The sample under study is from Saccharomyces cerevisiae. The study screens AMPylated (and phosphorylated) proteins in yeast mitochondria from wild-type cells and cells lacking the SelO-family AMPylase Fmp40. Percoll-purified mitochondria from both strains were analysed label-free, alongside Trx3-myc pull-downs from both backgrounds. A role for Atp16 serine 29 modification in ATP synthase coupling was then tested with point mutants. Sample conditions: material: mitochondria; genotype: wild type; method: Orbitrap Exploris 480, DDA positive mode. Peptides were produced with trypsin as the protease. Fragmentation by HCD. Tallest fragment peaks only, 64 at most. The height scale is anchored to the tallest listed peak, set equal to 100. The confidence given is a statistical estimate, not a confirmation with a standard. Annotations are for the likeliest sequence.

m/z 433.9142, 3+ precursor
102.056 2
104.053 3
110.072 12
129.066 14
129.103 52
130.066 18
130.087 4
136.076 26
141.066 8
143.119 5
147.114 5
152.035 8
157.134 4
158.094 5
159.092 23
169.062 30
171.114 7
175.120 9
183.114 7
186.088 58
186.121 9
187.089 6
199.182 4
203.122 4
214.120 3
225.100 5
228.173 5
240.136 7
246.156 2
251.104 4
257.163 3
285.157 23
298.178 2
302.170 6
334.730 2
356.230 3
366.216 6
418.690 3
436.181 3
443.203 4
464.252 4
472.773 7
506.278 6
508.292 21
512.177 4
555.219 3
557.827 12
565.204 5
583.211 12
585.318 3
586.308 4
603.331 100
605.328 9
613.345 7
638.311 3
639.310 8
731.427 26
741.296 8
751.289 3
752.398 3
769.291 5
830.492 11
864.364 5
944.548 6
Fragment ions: 175.12 y1 | 506.28 y4 | 603.33 y5 | 302.17 y5^2+ | 731.43 y6 | 366.22 y6^2+ | 830.49 y7 | 944.55 y8 | 472.77 y8^2+ | 508.29 y9^2+ | 557.83 y10^2+ | 186.09 b2 | 285.16 b3 | 585.32 y5-18 | 586.31 y5-17 | 613.35 y11-17^2+ | 169.06 b2-17 | 158.09 a2 | 257.16 a3 | 143.12 internal-VA-28 | 171.11 internal-VA | 214.12 internal-NV | 228.17 internal-VK | 298.18 internal-PSL | 104.05 imm(M)
Proposed peptides:
1. GQVANVKPSLMR | 0.99
Mods: none | Chemical formula: C55H98N18O16S | Theoretical neutral mass: 1298.7129 Da | Mass error: +6.1 ppm | Intensity explained: 54% | Protein: Large ribosomal subunit protein bL9m (MRPL50, P53724) | Species: Saccharomyces cerevisiae | Measured neutral mass: 1298.721 Da